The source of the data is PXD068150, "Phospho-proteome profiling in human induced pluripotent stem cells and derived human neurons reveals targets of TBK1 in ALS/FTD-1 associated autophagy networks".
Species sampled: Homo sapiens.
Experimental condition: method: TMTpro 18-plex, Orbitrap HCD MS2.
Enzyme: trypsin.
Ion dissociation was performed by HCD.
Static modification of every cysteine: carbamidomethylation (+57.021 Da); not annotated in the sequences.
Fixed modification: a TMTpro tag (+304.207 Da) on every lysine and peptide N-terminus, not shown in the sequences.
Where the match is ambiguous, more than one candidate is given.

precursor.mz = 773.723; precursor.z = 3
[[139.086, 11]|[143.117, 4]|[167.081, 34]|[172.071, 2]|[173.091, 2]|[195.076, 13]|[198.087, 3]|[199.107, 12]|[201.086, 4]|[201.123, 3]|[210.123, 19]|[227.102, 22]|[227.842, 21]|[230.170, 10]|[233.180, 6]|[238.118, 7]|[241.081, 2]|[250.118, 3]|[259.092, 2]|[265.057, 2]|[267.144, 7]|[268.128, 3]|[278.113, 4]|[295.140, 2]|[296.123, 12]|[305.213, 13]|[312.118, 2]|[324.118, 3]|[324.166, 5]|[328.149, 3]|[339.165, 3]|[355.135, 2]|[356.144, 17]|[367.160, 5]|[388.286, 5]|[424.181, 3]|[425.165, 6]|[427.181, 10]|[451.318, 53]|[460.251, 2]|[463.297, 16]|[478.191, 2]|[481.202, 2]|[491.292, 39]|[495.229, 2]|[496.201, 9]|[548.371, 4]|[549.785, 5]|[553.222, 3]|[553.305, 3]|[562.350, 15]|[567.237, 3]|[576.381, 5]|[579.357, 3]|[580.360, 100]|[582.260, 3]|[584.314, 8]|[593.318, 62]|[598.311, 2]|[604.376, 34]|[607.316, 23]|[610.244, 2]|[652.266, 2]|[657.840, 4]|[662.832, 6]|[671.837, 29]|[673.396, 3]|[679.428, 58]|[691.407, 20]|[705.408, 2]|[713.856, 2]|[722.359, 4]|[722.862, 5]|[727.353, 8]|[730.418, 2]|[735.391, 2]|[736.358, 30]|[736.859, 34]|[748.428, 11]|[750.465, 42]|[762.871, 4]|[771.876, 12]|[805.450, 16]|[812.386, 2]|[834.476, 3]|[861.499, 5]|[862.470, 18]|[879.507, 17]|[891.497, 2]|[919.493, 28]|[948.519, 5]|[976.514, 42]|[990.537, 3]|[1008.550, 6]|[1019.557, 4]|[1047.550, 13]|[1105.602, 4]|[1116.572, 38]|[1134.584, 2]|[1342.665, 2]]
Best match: WISGGGGGAS(+79.97)PEEAVEK (99%)
Mods: phosphorylation on S10
Formula: C86[13C]14H158N21[15N]4O35P
Intensity explained: 59%
Cleavages seen: 16 of 16
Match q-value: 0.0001
Observed mass: 2318.147 Da
Assigned peaks:
m/z 451.318: y1
m/z 580.360: y2
m/z 679.428: y3
m/z 750.465: y4
m/z 879.507: y5
m/z 1008.550: y6
m/z 1105.602: y7
m/z 553.305: y7++
m/z 491.292: b1
m/z 604.376: b2
m/z 691.407: b3
m/z 748.428: b4
m/z 805.450: b5
m/z 862.470: b6
m/z 919.493: b7
m/z 976.514: b8
m/z 1047.550: b9
m/z 562.350: y2-H2O
m/z 861.499: y5-H2O
m/z 990.537: y6-H2O
m/z 673.396: b3-H2O
m/z 730.418: b4-H2O
m/z 1116.572: b10-H3PO4
m/z 1342.665: b12-H3PO4
m/z 463.297: a1
m/z 576.381: a2
m/z 834.476: a6
m/z 891.497: a7
m/z 948.519: a8
m/z 1019.557: a9
m/z 172.071: internal-GGG
m/z 173.091: internal-EA-CO
m/z 199.107: internal-PE-CO
m/z 201.086: internal-EA
m/z 201.123: internal-IS
m/z 227.102: internal-PE
m/z 241.081: internal-EE-H2O
m/z 259.092: internal-EE
m/z 265.057: internal-S(+79.97)P
m/z 356.144: internal-PEE
m/z 427.181: internal-PEEA
m/z 305.213: cleaved tag